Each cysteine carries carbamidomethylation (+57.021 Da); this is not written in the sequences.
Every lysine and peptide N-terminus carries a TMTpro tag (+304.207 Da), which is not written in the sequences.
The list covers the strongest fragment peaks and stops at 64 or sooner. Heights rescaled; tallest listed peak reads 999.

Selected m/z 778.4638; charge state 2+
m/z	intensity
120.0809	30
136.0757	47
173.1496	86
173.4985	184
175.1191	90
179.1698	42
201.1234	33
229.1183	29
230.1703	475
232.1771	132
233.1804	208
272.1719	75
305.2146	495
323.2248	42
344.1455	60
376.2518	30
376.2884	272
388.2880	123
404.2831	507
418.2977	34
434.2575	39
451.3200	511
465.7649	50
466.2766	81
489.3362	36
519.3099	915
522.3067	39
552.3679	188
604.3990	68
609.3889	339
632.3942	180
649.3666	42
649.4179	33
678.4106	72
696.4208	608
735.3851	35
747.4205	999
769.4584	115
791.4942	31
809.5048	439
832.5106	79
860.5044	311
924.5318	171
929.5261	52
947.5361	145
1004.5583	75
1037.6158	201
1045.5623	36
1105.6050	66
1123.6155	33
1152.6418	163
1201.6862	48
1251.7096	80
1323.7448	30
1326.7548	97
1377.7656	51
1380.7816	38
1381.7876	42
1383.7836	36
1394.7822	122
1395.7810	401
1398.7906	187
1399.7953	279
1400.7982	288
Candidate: VDIDISGTK (secure)
Chemical formula: C56[13C]14H120N12[15N]4O22
Calculated monoisotopic mass: 1554.9114 Da
Matched intensity: 66%
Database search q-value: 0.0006
Precursor neutral mass: 1554.913 Da
Stretches of unproven order: none
Annotation: 201.1234 = internal IS, 229.1183 = internal DI, 305.2146 = intact tag, 344.1455 = internal DID, 376.2884 = a1, 404.2831 = b1, 451.3200 = y1, 519.3099 = b2, 552.3679 = y2, 604.3990 = a3, 609.3889 = y3, 632.3942 = b3, 678.4106 = y4-H2O, 696.4208 = y4, 747.4205 = b4, 769.4584 = precursor-H2O(2+), 791.4942 = y5-H2O, 809.5048 = y5, 832.5106 = a5, 860.5044 = b5, 924.5318 = y6, 929.5261 = b6-H2O, 947.5361 = b6, 1004.5583 = b7, 1037.6158 = y7, 1105.6050 = b8, 1152.6418 = y8

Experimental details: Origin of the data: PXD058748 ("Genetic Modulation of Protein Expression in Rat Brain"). Sample source (organism): Rattus norvegicus. The sample: material: whole brain. The protease here was trypsin. The measurements used Orbitrap Fusion as the mass spectrometer and HCD for fragmentation.